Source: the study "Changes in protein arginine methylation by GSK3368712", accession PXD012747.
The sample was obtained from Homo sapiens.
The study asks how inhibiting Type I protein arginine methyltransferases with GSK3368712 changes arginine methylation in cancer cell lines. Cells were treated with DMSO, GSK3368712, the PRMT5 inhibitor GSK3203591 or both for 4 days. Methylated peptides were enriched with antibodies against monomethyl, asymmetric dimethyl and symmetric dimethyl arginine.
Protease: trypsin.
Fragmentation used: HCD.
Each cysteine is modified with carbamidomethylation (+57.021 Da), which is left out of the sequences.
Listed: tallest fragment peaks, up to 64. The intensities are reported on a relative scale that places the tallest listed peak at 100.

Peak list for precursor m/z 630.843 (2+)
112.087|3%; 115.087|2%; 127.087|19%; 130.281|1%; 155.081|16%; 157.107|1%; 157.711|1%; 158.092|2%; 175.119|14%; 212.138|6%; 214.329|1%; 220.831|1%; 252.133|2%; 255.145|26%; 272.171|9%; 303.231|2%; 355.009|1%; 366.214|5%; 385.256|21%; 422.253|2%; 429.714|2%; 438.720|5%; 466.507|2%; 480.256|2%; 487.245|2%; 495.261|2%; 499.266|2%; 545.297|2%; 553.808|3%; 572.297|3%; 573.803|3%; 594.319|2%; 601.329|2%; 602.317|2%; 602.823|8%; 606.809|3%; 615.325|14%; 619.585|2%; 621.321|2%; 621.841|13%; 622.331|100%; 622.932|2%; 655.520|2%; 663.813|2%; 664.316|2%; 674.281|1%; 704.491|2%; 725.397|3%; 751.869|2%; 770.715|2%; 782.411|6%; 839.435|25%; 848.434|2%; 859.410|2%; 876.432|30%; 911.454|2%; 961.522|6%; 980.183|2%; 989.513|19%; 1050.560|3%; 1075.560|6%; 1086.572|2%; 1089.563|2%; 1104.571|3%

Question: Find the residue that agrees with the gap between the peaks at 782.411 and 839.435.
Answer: The spacing of 57.024 matches glycine (G), whose residue mass is 57.021.

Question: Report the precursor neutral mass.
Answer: That works out to 1259.671 Da: (m/z − 1.00728) × 2.

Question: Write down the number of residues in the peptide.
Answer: Its length is 13 residues.

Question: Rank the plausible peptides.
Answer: {"GPPR(+14.02)GGPGGELPR": 0.99}

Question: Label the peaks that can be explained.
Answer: 112.087 [immonium R-17], 127.087 [a2], 155.081 [b2], 157.107 [y1-18], 158.092 [y1-17], 175.119 [y1], 252.133 [b3], 255.145 [y2-17], 272.171 [y2], 385.256 [y3], 422.253 [b4], 429.714 [b10-18^2], 438.720 [b10^2], 495.261 [b11^2], 545.297 [y11-17^2], 553.808 [y11^2], 615.325 [b7-18], 621.841 [parent-18^2], 622.331 [parent-17^2], 725.397 [y7], 782.411 [y8], 839.435 [y9], 848.434 [a10], 859.410 [b10-17], 876.432 [b10], 961.522 [a11], 989.513 [b11], 1086.572 [b12], 1089.563 [y11-17]